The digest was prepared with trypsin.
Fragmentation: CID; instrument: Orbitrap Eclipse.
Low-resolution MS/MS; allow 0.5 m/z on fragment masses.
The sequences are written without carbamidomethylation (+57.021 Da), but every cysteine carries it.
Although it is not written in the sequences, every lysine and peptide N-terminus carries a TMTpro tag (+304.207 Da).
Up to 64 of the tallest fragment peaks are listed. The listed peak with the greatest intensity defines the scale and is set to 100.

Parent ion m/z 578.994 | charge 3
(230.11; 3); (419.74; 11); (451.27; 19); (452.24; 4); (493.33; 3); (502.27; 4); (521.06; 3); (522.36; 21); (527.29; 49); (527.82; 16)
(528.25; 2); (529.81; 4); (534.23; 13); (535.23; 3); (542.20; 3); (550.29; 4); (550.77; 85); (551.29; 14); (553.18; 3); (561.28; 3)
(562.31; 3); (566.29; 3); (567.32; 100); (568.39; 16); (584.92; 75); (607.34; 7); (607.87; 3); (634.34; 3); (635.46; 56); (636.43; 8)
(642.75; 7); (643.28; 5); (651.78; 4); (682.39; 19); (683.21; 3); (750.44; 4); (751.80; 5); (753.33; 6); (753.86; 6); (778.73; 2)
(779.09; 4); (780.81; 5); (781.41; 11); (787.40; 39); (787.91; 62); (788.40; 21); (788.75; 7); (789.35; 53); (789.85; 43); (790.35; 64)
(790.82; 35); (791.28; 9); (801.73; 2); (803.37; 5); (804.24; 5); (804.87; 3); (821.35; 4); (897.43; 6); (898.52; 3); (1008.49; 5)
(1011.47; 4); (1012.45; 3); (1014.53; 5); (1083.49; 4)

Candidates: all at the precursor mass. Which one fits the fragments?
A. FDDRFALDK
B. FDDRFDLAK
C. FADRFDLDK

B

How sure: secure
Labelled peaks:
| m/z | ion |
|---|---|
| 419.74 | b4^2 |
| 451.27 | y1 |
| 493.33 | b5^2 |
| 522.36 | y2 |
| 527.29 | y6^2 |
| 550.77 | b6^2 |
| 567.32 | b2 |
| 568.39 | b2+i |
| 584.92 | y7^2 |
| 607.34 | b7^2 |
| 635.46 | y3 |
| 636.43 | y3+i |
| 682.39 | b3 |
| 683.21 | b3+i |
| 750.44 | y4 |
| 1083.49 | b6-17 |